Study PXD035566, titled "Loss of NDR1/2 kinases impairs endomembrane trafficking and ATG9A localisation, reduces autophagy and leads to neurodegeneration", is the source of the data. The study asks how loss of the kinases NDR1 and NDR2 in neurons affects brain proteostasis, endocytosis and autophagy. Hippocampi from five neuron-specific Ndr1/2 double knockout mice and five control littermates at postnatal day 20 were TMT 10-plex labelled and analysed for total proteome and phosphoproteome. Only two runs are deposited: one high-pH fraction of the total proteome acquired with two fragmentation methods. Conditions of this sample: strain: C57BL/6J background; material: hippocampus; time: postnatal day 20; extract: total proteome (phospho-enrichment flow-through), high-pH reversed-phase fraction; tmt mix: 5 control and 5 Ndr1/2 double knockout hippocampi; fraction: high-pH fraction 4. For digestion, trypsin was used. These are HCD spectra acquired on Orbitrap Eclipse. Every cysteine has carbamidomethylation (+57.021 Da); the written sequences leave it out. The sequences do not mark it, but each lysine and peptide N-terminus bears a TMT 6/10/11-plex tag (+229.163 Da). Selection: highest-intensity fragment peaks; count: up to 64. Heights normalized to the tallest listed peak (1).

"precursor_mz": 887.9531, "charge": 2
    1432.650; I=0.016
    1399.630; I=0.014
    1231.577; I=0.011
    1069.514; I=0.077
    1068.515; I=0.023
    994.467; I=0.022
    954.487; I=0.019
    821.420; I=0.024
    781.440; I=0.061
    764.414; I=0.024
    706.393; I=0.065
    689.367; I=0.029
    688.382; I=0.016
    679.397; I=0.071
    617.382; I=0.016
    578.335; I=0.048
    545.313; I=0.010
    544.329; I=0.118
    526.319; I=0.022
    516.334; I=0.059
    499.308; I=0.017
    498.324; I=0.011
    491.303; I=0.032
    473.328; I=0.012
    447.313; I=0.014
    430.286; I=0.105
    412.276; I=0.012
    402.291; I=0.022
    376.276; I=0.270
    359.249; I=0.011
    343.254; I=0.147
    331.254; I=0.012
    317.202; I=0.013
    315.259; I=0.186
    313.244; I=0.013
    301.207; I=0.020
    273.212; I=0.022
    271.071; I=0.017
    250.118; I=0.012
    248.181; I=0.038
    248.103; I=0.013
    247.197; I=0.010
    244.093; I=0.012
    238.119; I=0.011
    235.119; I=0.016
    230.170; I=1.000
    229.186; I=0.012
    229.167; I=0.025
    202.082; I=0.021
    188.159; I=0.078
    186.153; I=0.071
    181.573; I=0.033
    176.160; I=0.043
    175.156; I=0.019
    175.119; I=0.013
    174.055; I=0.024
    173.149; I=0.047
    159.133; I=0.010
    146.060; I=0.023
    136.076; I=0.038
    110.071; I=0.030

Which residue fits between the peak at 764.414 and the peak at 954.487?
Gap: 190.073 | Match: tryptophan (W) with oxidation to kynurenine | Residue mass: 190.074

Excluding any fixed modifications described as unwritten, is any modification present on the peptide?
Yes, it carries oxidation to kynurenine on W6.

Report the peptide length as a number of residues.
A total of 11 residues.

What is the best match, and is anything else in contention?
ISNYGW(+3.99)DQSDK
Confidence in the match: strong

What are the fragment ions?
Y immonium: 136.076
int. SN: 202.082
tag ion: 230.170
int. DQ: 244.093
int. GW(+3.99): 248.103
a1: 315.259
b1: 343.254
y1-NH3: 359.249
y1: 376.276
a2: 402.291
b2-H2O: 412.276
b2: 430.286
y2: 491.303
a3: 516.334
b3-H2O: 526.319
b3: 544.329
y3: 578.335
y4-H2O: 688.382
y4-NH3: 689.367
y4: 706.393
b5: 764.414
y5: 821.420
b6: 954.487
y6-NH3: 994.467
y7: 1068.515
b7: 1069.514
y8: 1231.577
b10: 1399.630
y10: 1432.650